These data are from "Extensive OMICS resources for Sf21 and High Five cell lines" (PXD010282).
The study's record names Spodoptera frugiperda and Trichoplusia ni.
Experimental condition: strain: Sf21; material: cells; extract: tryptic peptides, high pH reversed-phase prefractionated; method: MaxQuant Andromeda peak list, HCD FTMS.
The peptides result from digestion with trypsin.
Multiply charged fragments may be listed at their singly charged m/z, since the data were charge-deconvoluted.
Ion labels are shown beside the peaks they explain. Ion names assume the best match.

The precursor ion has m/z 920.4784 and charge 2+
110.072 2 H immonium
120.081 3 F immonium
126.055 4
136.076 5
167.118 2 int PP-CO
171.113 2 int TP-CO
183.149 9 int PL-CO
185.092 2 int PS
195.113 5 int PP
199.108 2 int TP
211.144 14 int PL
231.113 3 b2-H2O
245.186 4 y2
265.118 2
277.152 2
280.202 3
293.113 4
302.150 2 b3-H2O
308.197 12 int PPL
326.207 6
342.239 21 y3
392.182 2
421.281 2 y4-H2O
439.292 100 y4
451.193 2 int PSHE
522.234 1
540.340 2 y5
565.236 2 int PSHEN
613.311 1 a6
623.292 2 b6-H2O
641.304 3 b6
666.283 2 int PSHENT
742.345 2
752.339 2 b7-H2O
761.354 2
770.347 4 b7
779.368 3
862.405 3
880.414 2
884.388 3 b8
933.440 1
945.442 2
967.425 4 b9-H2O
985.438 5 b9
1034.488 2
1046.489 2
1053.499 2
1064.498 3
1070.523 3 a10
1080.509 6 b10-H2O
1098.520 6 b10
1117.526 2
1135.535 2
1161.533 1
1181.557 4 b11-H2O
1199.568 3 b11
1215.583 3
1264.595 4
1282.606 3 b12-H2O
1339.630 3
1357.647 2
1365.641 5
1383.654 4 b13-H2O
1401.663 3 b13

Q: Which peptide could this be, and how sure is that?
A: {"FTAPSHENTLTTTPPLL": "very strong"}

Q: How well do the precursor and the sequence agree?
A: We calculate m/z 920.4780, so the error is +0.4 ppm.

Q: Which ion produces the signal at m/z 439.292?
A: m/z 439.292 is identified as y4, representing the last 4 residues (PPLL), charge 1+.